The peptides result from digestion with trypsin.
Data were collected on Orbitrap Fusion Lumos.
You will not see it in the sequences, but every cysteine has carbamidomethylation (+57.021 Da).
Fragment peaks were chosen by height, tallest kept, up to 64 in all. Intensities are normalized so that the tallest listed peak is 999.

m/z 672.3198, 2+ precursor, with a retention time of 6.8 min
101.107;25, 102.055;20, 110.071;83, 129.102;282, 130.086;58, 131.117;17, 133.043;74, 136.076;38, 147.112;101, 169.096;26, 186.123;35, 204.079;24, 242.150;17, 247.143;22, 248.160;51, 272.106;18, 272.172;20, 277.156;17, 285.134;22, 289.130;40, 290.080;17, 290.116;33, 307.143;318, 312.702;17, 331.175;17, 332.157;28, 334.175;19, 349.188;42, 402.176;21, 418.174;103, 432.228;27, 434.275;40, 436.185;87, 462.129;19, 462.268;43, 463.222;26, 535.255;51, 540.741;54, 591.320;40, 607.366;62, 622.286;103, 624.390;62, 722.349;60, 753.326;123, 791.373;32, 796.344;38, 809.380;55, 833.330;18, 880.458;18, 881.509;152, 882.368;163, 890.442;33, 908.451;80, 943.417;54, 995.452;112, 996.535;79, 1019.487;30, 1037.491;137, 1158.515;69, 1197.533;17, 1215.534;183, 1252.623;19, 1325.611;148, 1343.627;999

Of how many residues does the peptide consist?
11 residues in total.

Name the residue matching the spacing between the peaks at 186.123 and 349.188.
It works out to 163.065, which fits tyrosine (Y) (residue mass 163.063).

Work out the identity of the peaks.
m/z 1343.63: precursor
m/z 307.14: y2
m/z 129.10: y1-H2O
m/z 1215.53: y10
m/z 882.37: y7
m/z 1037.49: b9
m/z 753.33: y6
m/z 995.45: y8
m/z 418.17: y3-H2O
m/z 622.29: y5
m/z 147.11: y1
m/z 436.19: y3
m/z 908.45: b8
m/z 133.04: imm(C(cam))
m/z 1158.52: y9
m/z 722.35: b6
m/z 130.09: y1-NH3
m/z 809.38: b7
m/z 535.26: y4
m/z 462.27: b4
m/z 349.19: b3
m/z 289.13: y2-H2O
m/z 434.28: a4
m/z 136.08: imm(Y)
m/z 186.12: b2
m/z 890.44: b8-H2O
m/z 290.12: y2-NH3
m/z 791.37: b7-H2O
m/z 1019.49: b9-H2O
m/z 332.16: b3-NH3
m/z 169.10: b2-NH3
m/z 101.11: a1
m/z 102.06: imm(E)
m/z 334.18: int. GYL
m/z 880.46: a8
m/z 290.08: int. EC
m/z 1197.53: b10
m/z 331.18: b3-H2O
m/z 277.16: int. YL

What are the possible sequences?
#1 KGYLEMSVECK (prob. 0.99)